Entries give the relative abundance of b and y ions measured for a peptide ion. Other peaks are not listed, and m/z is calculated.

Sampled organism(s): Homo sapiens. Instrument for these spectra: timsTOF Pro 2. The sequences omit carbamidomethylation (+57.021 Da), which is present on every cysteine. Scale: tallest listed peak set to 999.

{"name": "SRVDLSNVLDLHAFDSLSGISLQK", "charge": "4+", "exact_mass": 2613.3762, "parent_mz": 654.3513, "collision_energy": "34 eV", "data": [[475.287, 588, "y4"], [571.320, 400, "b5"], [645.393, 738, "y6"], [658.352, 999, "b6"], [675.362, 621, "b12^2"], [732.425, 577, "y7"], [885.444, 416, "b16^2"], [941.987, 633, "b17^2"], [1070.555, 583, "b20^2"]]}

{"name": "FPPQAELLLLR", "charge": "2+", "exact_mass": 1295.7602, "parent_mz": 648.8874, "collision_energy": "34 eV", "data": [[401.287, 876, "y3"], [756.498, 828, "y6"], [827.535, 814, "y7"], [955.594, 684, "y8"], [1052.646, 999, "y9"]]}

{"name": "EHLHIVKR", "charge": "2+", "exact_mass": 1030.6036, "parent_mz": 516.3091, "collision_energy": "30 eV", "data": [[380.193, 406, "b3"], [402.282, 626, "y3"], [652.425, 999, "y5"], [765.509, 966, "y6"], [902.568, 680, "y7"]]}

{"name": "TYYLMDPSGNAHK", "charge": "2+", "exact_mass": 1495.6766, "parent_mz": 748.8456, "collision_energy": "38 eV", "data": [[428.182, 845, "b3"], [710.358, 922, "y7"], [787.333, 719, "b6"], [825.385, 678, "y8"], [956.425, 999, "y9"], [1069.510, 580, "y10"]]}

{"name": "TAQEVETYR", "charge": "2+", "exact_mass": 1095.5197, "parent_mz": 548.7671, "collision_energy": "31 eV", "data": [[301.151, 730, "b3"], [430.193, 622, "b4"], [439.230, 265, "y3"], [529.262, 641, "b5"], [568.273, 758, "y4"], [658.304, 506, "b6"], [667.341, 999, "y5"], [796.384, 776, "y6"], [922.415, 418, "b8"], [924.442, 506, "y7"], [995.479, 581, "y8"]]}

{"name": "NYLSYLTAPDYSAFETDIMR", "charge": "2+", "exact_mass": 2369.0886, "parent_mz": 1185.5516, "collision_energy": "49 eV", "data": [[391.198, 717, "b3"], [641.293, 414, "b5"], [754.377, 841, "b6"], [764.361, 999, "y6"], [855.425, 348, "b7"], [926.462, 473, "b8"], [982.466, 723, "y8"], [1444.641, 532, "y12"], [1616.726, 664, "y14"]]}

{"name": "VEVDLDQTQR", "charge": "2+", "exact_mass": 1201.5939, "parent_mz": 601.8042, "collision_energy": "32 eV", "data": [[443.214, 625, "b4"], [532.284, 976, "y4"], [647.311, 968, "y5"], [760.395, 686, "y6"], [875.422, 938, "y7"], [974.490, 999, "y8"], [1103.533, 397, "y9"]]}

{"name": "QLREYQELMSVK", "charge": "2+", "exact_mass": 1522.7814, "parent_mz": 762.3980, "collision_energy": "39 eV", "data": [[333.213, 969, "y3"], [577.338, 931, "y5"], [706.380, 849, "y6"], [818.416, 654, "b6"], [947.458, 804, "b7"], [1060.542, 999, "b8"], [1126.545, 376, "y9"], [1278.615, 428, "b10"], [1377.683, 496, "b11"]]}

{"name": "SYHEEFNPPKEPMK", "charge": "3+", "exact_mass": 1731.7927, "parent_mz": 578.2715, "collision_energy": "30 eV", "data": [[388.162, 180, "b3"], [413.728, 394, "y7^2"], [470.750, 470, "y8^2"], [504.249, 245, "y4"], [517.204, 256, "b4"], [608.805, 999, "y10^2"], [646.247, 290, "b5"], [729.396, 265, "y6"], [741.856, 352, "y12^2"], [907.358, 279, "b7"], [1216.603, 127, "y10"]]}

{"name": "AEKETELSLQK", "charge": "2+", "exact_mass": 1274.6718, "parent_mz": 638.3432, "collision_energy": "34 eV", "data": [[275.171, 560, "y2"], [329.182, 348, "b3"], [388.255, 494, "y3"], [458.225, 538, "b4"], [475.287, 629, "y4"], [559.272, 410, "b5"], [588.372, 523, "y5"], [688.315, 651, "b6"], [717.414, 465, "y6"], [801.399, 172, "b7"], [818.462, 882, "y7"], [888.431, 311, "b8"], [947.504, 999, "y8"], [1001.515, 230, "b9"], [1075.599, 91, "y9"], [1129.573, 402, "b10"]]}

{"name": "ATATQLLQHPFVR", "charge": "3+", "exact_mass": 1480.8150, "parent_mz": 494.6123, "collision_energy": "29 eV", "data": [[345.177, 999, "b4"], [392.217, 769, "y6^2"], [505.301, 696, "y8^2"], [518.309, 999, "y4"], [569.330, 941, "y9^2"], [619.854, 722, "y10^2"], [655.367, 628, "y5"], [655.372, 999, "y11^2"], [783.426, 214, "y6"], [896.510, 544, "y7"], [1009.594, 424, "y8"]]}

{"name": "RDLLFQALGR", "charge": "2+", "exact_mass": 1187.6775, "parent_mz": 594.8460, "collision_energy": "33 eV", "data": [[232.140, 876, "y2"], [498.303, 648, "b4"], [544.320, 608, "y5"], [645.372, 491, "b5"], [691.389, 269, "y6"], [773.430, 502, "b6"], [804.473, 999, "y7"], [844.468, 275, "b7"], [917.557, 222, "y8"], [1014.573, 350, "b9"], [1032.584, 660, "y9"]]}

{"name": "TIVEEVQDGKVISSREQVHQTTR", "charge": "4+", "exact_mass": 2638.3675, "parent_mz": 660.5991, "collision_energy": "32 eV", "data": [[215.139, 345, "b2"], [314.207, 340, "b3"], [443.250, 300, "b4"], [572.293, 359, "b5"], [721.379, 999, "y12^2"], [741.400, 577, "y6"], [770.913, 854, "y13^2"], [799.420, 132, "b7"], [834.961, 577, "y14^2"], [863.471, 627, "y15^2"], [920.985, 377, "y16^2"], [985.014, 395, "y17^2"], [998.501, 350, "y8"], [999.529, 722, "b18^2"], [1034.548, 586, "y18^2"], [1068.058, 195, "b19^2"], [1099.070, 500, "y19^2"], [1099.563, 295, "b10"]]}

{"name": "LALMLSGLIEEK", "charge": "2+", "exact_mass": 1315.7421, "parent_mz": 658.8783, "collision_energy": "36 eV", "data": [[276.155, 300, "y2"], [298.213, 431, "b3"], [405.198, 895, "y3"], [429.253, 573, "b4"], [518.282, 513, "y4"], [688.388, 453, "y6"], [775.420, 999, "y7"], [888.504, 600, "y8"], [1019.544, 868, "y9"], [1132.628, 355, "y10"], [1203.665, 415, "y11"]]}